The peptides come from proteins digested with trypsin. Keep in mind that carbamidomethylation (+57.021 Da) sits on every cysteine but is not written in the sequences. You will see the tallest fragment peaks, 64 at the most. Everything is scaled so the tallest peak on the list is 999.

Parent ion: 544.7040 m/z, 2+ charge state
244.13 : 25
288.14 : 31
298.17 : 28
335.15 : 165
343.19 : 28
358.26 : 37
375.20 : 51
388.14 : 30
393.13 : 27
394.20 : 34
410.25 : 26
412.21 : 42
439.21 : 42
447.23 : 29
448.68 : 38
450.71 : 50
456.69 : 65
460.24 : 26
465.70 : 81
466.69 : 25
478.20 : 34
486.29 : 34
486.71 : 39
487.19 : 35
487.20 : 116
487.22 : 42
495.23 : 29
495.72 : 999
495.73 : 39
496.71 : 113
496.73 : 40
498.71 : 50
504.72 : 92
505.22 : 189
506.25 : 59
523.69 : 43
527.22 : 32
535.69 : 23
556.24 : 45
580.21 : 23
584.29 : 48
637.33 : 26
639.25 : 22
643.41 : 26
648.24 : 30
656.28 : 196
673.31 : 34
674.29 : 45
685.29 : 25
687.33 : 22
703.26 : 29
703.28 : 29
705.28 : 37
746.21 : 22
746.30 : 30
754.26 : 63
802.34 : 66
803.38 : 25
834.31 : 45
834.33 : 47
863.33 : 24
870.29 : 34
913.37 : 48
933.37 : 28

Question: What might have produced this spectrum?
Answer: RWS[Phospho]EDCR
ID confidence: 0.95

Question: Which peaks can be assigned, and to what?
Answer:
335.15  y2
343.19  b2
412.21  b3-H3PO4
495.72  parent-H3PO4++
535.69  parent-H2O++
648.24  y5-H3PO4
656.28  b5-H3PO4
746.21  y5
754.26  b5
834.31  y6-H3PO4

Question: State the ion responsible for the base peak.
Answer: m/z: 495.72 | Ion: parent-H3PO4++ | Description: the whole peptide after loss of phosphoric acid

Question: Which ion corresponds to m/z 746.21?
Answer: The peak at m/z 746.21 is the ion y5, which here means the last 5 residues (SEDCR), charge 1+.